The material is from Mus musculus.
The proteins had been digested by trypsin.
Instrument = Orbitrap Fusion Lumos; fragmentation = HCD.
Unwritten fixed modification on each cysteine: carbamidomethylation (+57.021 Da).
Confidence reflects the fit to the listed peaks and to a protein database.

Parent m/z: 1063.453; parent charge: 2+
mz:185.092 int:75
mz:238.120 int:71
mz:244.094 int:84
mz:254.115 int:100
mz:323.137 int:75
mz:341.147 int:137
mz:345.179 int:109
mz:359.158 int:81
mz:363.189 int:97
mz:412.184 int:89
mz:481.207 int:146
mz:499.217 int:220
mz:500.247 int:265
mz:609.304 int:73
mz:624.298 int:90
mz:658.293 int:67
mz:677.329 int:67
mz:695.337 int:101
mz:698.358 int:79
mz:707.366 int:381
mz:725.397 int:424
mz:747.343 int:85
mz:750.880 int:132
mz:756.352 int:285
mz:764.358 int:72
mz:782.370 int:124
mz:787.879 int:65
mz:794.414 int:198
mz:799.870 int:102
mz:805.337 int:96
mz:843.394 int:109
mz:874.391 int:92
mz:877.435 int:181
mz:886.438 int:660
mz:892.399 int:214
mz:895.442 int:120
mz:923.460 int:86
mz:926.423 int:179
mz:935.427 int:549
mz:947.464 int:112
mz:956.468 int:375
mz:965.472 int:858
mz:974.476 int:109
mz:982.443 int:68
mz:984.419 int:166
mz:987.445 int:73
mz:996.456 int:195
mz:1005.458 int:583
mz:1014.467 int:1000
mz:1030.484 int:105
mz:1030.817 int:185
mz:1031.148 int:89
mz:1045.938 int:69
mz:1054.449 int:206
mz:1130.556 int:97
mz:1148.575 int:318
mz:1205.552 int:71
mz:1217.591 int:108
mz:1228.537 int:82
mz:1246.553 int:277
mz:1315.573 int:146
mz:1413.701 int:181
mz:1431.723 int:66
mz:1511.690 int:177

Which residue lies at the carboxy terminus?
K, that is, lysine.

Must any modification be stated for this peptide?
Yes (phosphorylation on S9 and phosphorylation on S13).

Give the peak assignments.
185.09	internal-PS
238.12	b3-H2O
345.18	y3-H2O
359.16	internal-PSSS
363.19	y3
412.18	b5-H2O
499.22	b6-H2O
500.25	y4
658.29	y11-H3PO4^2+
695.34	b8-H2O
725.40	y6
756.35	y13-H3PO4^2+
782.37	b9-H3PO4
794.41	y7-H3PO4
799.87	y14-H3PO4^2+
805.34	y13^2+
843.39	y15-H3PO4^2+
874.39	y7-H2O
892.40	y7
923.46	y8-H3PO4
935.43	y17-H3PO4^2+
984.42	y17^2+
1014.47	parent-H3PO4^2+
1054.45	parent-H2O^2+
1148.58	y10-H3PO4
1228.54	y10-H2O
1246.55	y10
1315.57	y11-H3PO4
1511.69	y13-H3PO4

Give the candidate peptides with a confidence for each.
GTPSSSPVS(+79.97)PQES(+79.97)PKHESK
Reliability: very strong

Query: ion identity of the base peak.
The identity of the m/z 1014.467 peak is parent-H3PO4^2+: the whole peptide after loss of phosphoric acid.